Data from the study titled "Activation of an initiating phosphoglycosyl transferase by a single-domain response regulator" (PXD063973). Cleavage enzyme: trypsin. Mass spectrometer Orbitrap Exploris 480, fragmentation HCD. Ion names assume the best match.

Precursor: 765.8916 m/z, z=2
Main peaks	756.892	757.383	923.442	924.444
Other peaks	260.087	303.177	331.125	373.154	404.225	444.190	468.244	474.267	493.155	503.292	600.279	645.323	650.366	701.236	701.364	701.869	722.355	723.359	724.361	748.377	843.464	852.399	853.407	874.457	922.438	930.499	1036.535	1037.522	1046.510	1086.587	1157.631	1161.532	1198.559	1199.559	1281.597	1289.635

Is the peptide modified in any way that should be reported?
No modifications to list.

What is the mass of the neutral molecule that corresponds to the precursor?
By the relation M = (m/z − 1.00728) × 2, M is 1529.769 Da.

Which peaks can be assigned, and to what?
{"y4+": 404.225, "b4-NH3+": 468.244, "y5+": 503.292, "y12++": 645.323, "y13++": 701.869, "precursor-H2O++": 756.892, "precursor-NH3++": 757.383, "y8+": 874.457, "y10+": 1046.510, "y11+": 1161.532, "y12+": 1289.635}

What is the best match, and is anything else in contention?
QLKDGDELEVGATR [confident, 99%]

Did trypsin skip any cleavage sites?
1 missed, following K3.

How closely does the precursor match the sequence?
Since the calculated m/z is 765.8916, the error works out to +0.1 ppm.